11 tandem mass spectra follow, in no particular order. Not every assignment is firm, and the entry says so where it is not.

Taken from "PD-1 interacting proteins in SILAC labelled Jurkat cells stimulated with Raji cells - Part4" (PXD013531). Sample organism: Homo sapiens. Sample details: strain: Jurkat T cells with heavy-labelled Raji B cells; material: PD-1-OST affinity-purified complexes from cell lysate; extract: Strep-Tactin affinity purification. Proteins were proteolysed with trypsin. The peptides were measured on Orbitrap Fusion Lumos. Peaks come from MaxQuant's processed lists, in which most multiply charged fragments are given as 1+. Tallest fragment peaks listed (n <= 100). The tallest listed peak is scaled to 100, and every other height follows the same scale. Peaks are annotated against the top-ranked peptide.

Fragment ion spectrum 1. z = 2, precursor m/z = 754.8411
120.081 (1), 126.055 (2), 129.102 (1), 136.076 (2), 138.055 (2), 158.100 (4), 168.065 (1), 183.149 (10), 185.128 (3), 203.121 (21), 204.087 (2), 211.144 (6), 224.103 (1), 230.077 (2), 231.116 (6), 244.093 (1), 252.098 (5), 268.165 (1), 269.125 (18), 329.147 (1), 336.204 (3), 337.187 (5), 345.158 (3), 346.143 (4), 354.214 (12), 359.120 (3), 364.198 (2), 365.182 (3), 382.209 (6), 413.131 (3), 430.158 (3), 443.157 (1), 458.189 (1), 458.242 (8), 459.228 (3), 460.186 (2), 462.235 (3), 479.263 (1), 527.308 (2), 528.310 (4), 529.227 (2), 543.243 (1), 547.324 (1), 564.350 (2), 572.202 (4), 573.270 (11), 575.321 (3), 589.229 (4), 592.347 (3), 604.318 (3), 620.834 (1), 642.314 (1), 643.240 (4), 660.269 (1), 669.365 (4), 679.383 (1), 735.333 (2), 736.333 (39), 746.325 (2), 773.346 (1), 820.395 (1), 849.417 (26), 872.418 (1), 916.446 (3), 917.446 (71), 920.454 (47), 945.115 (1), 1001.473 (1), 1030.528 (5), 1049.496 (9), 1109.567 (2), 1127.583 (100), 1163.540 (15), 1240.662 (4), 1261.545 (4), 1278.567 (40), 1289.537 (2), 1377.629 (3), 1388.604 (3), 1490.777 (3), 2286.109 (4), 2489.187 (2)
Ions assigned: 185.128 y(1); 849.417 y(7); 920.454 y(8); 1049.496 y(9); 460.186 b(5); 589.229 b(6); 660.269 b(7); 746.325 precursor-NH3²⁺; 120.081 immonium F
Candidates: {"GM(ox)PTGEAMVAFESR(+10)": "moderate, 65%"}

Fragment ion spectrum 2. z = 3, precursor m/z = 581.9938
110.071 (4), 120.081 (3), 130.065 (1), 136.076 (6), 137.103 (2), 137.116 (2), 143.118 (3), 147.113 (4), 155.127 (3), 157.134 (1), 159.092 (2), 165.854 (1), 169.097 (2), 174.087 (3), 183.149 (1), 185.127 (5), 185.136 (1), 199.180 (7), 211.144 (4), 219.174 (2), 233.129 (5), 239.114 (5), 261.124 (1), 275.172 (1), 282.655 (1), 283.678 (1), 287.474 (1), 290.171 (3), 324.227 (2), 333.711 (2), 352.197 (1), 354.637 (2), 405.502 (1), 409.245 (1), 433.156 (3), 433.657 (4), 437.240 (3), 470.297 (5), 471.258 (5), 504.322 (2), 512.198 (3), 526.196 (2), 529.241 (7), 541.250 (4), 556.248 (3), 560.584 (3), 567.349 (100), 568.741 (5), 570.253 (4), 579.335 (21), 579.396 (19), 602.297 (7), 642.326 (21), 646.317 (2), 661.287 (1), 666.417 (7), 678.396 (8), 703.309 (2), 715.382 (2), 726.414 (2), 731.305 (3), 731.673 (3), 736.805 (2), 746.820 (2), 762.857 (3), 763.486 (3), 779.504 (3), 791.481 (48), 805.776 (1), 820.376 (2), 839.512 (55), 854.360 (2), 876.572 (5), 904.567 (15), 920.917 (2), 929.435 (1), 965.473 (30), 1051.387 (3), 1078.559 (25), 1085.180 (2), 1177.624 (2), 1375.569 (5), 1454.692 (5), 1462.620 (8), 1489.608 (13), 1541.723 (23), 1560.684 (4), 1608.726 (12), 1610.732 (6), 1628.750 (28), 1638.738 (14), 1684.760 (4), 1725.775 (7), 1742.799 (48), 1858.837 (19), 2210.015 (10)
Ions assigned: 185.127 y(1); 470.297 y(4); 567.349 y(5); 666.417 y(6); 333.711 y(6)²⁺; 779.504 y(7); 529.241 b(4); 642.326 b(5); 965.473 b(8); 1078.559 b(9); 1177.624 b(10); 275.172 y(5)-H2O²⁺; 437.240 int(LPPE); 110.071 immonium H; 136.076 immonium Y
Candidates: {"DYLHLPPEIVPATLR(+10)": "very strong, 99%"}
Intensity explained: 29%
Bonds covered: 7 of 14

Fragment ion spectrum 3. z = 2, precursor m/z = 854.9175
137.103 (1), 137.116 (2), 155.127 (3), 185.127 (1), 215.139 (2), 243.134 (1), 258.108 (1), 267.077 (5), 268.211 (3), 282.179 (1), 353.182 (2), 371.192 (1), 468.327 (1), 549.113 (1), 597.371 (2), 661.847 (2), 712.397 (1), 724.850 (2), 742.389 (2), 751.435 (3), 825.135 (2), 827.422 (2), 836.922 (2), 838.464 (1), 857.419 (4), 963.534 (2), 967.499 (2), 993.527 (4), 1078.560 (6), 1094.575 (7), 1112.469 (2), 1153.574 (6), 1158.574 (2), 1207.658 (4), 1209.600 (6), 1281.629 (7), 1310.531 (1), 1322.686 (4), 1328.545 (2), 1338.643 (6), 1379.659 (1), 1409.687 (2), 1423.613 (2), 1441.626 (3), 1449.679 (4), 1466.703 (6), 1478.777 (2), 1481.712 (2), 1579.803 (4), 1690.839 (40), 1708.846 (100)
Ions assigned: 155.127 y(1); 268.211 y(2); 468.327 y(4); 597.371 y(5); 712.397 y(6); 827.422 y(7); 963.534 y(8); 1078.560 y(9); 1209.600 y(10); 1338.643 y(11); 1466.703 y(12); 243.134 b(2); 371.192 b(3); 1112.469 b(9); 1328.545 b(11); 1441.626 b(12); 137.116 y(1)-H2O; 1449.679 y(12)-NH3; 724.850 y(12)-H2O²⁺; 353.182 b(3)-H2O; 1310.531 b(11)-H2O; 1423.613 b(12)-H2O; 215.139 a(2); 1708.846 precursor
Candidates: {"ELQEMDK(+8)DDESLIK(+8)": "very strong, 99%"}
Intensity explained: 58%
Bonds covered: 12 of 13

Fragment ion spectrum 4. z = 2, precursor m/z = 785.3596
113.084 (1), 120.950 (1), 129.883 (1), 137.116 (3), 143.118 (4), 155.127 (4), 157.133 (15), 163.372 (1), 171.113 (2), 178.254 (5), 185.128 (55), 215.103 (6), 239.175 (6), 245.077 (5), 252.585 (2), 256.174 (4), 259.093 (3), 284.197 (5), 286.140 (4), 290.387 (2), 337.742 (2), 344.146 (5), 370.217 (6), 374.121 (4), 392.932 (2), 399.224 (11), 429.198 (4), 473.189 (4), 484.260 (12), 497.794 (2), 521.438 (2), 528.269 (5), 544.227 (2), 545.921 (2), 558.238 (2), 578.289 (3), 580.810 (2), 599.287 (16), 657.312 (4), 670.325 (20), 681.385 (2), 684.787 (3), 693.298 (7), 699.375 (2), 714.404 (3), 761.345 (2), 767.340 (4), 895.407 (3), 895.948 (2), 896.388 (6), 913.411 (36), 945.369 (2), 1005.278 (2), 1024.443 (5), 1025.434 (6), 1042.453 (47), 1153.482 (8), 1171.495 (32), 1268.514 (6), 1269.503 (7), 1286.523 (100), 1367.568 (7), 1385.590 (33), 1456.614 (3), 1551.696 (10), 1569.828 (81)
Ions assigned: 155.127 y(1); 256.174 y(2); 370.217 y(3); 484.260 y(4); 599.287 y(5); 670.325 y(6); 913.411 y(8); 1042.453 y(9); 1171.495 y(10); 1286.523 y(11); 1385.590 y(12); 693.298 y(12)²⁺; 185.128 b(2); 284.197 b(3); 399.224 b(4); 528.269 b(5); 657.312 b(6); 137.116 y(1)-H2O; 767.340 y(7)-NH3; 895.407 y(8)-H2O; 896.388 y(8)-NH3; 1024.443 y(9)-H2O; 1025.434 y(9)-NH3; 1153.482 y(10)-H2O; 1268.514 y(11)-H2O; 1269.503 y(11)-NH3; 1367.568 y(12)-H2O; 684.787 y(12)-NH3²⁺; 157.133 a(2); 143.118 int(AV-CO); 171.113 int(AV); 215.103 int(VD); 245.077 int(DE); 259.093 int(EE); 286.140 int(AVD); 344.146 int(VDE); 374.121 int(DEE); 473.189 int(VDEE)
Candidates: {"LAVDEEENADNNTK(+8)": "very strong, 99%"}
Intensity explained: 77%
Bonds covered: 11 of 13

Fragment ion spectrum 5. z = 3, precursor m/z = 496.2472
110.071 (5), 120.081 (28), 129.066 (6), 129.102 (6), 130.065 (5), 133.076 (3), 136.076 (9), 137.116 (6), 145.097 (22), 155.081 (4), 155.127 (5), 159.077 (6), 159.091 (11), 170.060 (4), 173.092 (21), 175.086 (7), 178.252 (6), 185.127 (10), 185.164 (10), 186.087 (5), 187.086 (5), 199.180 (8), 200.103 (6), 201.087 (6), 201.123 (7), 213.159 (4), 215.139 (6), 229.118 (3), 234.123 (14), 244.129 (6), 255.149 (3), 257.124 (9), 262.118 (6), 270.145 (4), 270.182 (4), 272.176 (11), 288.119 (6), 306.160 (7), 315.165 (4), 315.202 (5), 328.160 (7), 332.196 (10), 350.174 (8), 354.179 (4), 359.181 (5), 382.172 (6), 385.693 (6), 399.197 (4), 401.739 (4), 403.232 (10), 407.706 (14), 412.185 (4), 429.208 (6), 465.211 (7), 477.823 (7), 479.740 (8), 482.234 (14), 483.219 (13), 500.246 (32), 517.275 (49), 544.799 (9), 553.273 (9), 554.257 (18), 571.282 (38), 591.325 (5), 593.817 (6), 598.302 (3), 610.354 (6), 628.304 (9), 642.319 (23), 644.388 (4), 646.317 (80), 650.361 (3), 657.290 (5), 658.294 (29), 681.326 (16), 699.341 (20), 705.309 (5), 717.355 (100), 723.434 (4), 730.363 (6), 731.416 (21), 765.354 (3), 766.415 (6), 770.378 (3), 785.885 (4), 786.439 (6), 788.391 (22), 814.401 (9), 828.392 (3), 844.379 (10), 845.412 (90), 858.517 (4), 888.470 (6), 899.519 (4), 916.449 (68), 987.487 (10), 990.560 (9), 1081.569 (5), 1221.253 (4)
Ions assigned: 185.127 y(1); 332.196 y(2); 403.232 y(3); 517.275 y(4); 646.317 y(5); 717.355 y(6); 359.181 y(6)²⁺; 788.391 y(7); 845.412 y(8); 916.449 y(9); 987.487 y(10); 173.092 b(2); 244.129 b(3); 315.165 b(4); 429.208 b(5); 500.246 b(6); 571.282 b(7); 642.319 b(8); 699.341 b(9); 770.378 b(10); 628.304 y(5)-H2O; 350.174 y(6)-H2O²⁺; 385.693 y(7)-H2O²⁺; 828.392 y(8)-NH3; 155.081 b(2)-H2O; 412.185 b(5)-NH3; 482.234 b(6)-H2O; 483.219 b(6)-NH3; 553.273 b(7)-H2O; 554.257 b(7)-NH3; 681.326 b(9)-H2O; 145.097 a(2); 129.066 int(AG); 186.087 int(AN); 200.103 int(AAG); 201.087 int(AE); 257.124 int(AAN); 328.160 int(AAAN); 120.081 immonium F
Candidates: {"TAAANAAAGAAENAFR(+10)": "very strong, 99%"}
Intensity explained: 66%
Bonds covered: 14 of 15

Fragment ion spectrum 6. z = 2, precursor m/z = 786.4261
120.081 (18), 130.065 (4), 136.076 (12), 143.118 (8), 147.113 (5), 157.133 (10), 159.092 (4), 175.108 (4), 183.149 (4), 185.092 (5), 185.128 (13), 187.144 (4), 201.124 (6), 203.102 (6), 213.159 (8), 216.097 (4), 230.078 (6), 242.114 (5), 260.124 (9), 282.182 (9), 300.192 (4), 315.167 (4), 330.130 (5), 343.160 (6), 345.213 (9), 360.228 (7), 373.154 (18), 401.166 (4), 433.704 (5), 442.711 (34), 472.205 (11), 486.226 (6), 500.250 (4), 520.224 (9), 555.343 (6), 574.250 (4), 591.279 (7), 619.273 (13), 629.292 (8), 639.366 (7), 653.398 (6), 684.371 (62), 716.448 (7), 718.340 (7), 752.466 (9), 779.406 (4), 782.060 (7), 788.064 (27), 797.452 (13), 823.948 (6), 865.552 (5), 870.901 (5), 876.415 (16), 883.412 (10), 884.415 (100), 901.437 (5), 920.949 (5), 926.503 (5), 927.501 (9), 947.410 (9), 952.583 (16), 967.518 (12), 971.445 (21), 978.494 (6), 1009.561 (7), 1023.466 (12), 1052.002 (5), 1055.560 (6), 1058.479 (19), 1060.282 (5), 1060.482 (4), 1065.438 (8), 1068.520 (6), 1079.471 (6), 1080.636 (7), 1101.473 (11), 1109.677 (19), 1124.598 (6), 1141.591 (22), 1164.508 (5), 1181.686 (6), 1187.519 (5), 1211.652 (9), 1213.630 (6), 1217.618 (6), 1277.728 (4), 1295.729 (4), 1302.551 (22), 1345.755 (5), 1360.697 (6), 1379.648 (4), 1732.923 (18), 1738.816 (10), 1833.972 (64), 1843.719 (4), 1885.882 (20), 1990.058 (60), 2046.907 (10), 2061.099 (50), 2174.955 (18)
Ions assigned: 185.128 y(1); 684.371 y(6); 797.452 y(7); 926.503 y(8); 1141.591 y(10); 213.159 b(2); 360.228 b(3); 315.167 y(2)-NH3; 967.518 b(9)-H2O; 120.081 immonium F
Candidates: {"VLFASQEIPASPFR(+10)": "strong, 90%"}
Intensity explained: 14%
Bonds covered: 7 of 13

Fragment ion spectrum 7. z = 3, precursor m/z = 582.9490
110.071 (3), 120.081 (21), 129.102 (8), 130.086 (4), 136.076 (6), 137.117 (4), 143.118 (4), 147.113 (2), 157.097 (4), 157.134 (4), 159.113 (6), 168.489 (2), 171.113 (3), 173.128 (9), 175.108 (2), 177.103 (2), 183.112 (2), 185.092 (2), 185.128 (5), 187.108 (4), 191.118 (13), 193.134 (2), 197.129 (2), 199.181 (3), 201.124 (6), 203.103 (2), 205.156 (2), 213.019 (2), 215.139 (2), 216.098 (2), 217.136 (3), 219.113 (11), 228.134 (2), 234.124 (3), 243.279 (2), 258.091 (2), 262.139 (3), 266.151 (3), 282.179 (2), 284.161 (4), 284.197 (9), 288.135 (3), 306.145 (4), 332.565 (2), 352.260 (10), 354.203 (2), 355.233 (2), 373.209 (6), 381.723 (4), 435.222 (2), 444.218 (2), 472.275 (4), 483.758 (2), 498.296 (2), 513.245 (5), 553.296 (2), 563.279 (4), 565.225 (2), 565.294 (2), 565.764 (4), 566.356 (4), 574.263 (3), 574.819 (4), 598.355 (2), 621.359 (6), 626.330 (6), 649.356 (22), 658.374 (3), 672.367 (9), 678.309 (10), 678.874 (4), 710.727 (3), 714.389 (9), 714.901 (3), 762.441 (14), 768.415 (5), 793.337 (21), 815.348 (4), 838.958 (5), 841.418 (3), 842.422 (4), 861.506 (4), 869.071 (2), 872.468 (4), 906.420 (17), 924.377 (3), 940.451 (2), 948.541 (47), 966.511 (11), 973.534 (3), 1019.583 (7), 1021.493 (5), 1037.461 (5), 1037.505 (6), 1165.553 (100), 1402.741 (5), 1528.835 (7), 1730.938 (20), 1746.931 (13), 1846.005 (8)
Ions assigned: 185.128 y(1); 435.222 y(3); 563.279 y(4); 678.309 y(5); 793.337 y(6); 906.420 y(7); 513.245 b(4); 626.330 b(5); 841.418 b(7); 110.071 immonium H; 120.081 immonium F; 136.076 immonium Y
Candidates: {"FHDLLSQLDDQYSR(+10)": "strong, 95%"}
Intensity explained: 15%
Bonds covered: 8 of 13

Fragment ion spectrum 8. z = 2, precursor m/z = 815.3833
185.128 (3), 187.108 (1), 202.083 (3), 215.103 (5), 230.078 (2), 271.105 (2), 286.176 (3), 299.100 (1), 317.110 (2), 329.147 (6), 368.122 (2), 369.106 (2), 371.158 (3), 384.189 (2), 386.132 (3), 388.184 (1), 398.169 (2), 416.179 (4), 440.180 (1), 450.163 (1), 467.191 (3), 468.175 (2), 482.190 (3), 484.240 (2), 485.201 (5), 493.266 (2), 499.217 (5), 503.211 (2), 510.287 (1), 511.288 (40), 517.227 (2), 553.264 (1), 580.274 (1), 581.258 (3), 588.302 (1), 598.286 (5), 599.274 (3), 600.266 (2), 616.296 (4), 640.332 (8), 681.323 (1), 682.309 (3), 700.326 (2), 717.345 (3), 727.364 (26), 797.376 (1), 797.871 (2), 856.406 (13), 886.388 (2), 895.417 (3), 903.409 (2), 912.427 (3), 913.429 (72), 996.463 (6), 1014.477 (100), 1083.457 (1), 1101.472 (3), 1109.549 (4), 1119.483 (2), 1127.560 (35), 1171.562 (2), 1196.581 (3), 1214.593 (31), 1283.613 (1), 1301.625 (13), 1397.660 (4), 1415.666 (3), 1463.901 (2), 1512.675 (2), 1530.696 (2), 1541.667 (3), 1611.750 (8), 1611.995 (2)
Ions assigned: 185.128 y(1); 286.176 y(2); 511.288 y(4); 640.332 y(5); 727.364 y(6); 856.406 y(7); 913.429 y(8); 1014.477 y(9); 1127.560 y(10); 1214.593 y(11); 1301.625 y(12); 1415.666 y(13); 1530.696 y(14); 215.103 b(2); 329.147 b(3); 416.179 b(4); 503.211 b(5); 616.296 b(6); 717.345 b(7); 903.409 b(9); 1119.483 b(11); 895.417 y(8)-H2O; 996.463 y(9)-H2O; 1109.549 y(10)-H2O; 1196.581 y(11)-H2O; 1283.613 y(12)-H2O; 1397.660 y(13)-H2O; 1512.675 y(14)-H2O; 398.169 b(4)-H2O; 485.201 b(5)-H2O; 598.286 b(6)-H2O; 599.274 b(6)-NH3; 886.388 b(9)-NH3; 1101.472 b(11)-H2O; 187.108 a(2); 388.184 a(4); 588.302 a(6); 202.083 int(NS); 230.078 int(DN); 299.100 int(DNS-H2O); 317.110 int(DNS)
Candidates: {"VDNSSLTGESEPQTR(+10)": "very strong, 99%"}
Intensity explained: 86%
Bonds covered: 13 of 14

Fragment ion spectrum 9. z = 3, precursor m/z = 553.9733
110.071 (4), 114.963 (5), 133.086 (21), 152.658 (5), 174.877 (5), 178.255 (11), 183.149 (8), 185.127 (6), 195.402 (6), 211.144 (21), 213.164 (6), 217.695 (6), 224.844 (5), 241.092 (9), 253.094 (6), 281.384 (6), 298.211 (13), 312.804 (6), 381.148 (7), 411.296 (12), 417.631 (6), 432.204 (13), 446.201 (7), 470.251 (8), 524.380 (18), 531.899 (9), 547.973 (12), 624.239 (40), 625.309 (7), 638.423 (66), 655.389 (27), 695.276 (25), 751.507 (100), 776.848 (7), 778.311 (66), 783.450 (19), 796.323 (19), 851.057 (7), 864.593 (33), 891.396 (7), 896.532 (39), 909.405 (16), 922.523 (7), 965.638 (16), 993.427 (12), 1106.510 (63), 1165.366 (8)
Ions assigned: 185.127 y(1); 298.211 y(2); 411.296 y(3); 524.380 y(4); 638.423 y(5); 751.507 y(6); 864.593 y(7); 965.638 y(8); 253.094 b(2); 624.239 b(6); 695.276 b(7); 796.323 b(8); 909.405 b(9); 625.309 b(12)²⁺; 778.311 b(8)-H2O; 891.396 b(9)-H2O; 446.201 b(9)-H2O²⁺; 547.973 precursor-H2O³⁺; 110.071 immonium H
Candidates: {"HDADGQATLLNLLLR(+10)": "very strong, 99%"}
Intensity explained: 57%
Bonds covered: 10 of 14

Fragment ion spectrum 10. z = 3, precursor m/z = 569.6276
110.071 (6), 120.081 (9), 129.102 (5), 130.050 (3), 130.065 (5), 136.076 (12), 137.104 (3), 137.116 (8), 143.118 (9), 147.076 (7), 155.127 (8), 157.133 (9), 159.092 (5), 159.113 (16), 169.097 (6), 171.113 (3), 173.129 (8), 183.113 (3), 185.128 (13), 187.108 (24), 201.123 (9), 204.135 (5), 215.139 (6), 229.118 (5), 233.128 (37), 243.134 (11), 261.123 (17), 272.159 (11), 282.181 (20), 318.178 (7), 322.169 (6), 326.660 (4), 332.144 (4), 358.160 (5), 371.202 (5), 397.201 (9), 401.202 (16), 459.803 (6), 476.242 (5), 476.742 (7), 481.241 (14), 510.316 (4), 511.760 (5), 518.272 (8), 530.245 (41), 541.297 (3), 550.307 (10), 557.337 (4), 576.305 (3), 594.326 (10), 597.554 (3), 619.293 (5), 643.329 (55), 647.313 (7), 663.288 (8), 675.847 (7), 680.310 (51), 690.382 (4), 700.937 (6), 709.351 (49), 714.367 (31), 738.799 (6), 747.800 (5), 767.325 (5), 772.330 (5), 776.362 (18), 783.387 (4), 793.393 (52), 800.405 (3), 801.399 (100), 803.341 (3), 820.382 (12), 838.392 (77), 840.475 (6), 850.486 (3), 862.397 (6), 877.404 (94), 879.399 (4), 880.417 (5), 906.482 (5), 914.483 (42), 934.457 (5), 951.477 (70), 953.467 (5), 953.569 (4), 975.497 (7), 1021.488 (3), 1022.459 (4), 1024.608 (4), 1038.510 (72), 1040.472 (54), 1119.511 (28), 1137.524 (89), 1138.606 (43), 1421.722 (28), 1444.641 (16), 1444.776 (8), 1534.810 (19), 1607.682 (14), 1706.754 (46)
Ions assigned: 185.128 y(1); 272.159 y(2); 401.202 y(3); 530.245 y(4); 643.329 y(5); 322.169 y(5)²⁺; 714.367 y(6); 801.399 y(7); 914.483 y(8); 680.310 b(6); 793.393 b(7); 397.201 b(7)²⁺; 906.482 b(8); 783.387 y(7)-H2O; 541.297 y(10)-NH3²⁺; 663.288 b(6)-NH3; 332.144 b(6)-NH3²⁺; 776.362 b(7)-NH3; 975.497 b(9)-H2O; 709.351 b(13)-H2O²⁺
Candidates: {"NEK(+8)DNALLSAIEESR(+10)": "very strong, 99%"}
Intensity explained: 32%
Bonds covered: 9 of 14

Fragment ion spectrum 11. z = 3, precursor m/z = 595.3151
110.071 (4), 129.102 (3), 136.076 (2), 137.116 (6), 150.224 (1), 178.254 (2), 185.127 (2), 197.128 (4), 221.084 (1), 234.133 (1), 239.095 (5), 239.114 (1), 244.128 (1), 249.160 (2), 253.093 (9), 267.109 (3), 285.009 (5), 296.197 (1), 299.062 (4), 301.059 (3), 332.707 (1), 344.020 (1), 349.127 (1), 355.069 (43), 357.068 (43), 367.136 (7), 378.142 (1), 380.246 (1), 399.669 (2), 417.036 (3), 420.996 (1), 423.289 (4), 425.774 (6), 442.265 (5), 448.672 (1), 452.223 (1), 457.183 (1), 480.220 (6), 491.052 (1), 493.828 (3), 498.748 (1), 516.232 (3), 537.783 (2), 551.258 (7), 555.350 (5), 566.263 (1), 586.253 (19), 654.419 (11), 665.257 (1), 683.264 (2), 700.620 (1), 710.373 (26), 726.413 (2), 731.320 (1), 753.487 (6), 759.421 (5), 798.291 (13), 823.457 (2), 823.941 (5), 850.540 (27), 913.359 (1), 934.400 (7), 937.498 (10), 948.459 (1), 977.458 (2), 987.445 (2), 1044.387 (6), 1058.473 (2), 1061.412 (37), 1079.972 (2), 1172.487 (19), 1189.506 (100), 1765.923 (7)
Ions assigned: 185.127 y(1); 442.265 y(4); 555.350 y(5); 654.419 y(6); 753.487 y(7); 850.540 y(8); 425.774 y(8)²⁺; 493.828 y(9)²⁺; 759.421 y(14)²⁺; 823.941 y(15)²⁺; 267.109 b(2); 683.264 b(6); 798.291 b(7); 934.400 b(8); 516.232 b(9)²⁺; 378.142 b(3)-H2O; 665.257 b(6)-H2O; 239.114 a(2); 296.197 int(PVV); 110.071 immonium H
Candidates: {"HEEAESDK(+8)PVVIGSIR(+10)": "very strong, 99%"}
Intensity explained: 21%
Bonds covered: 10 of 15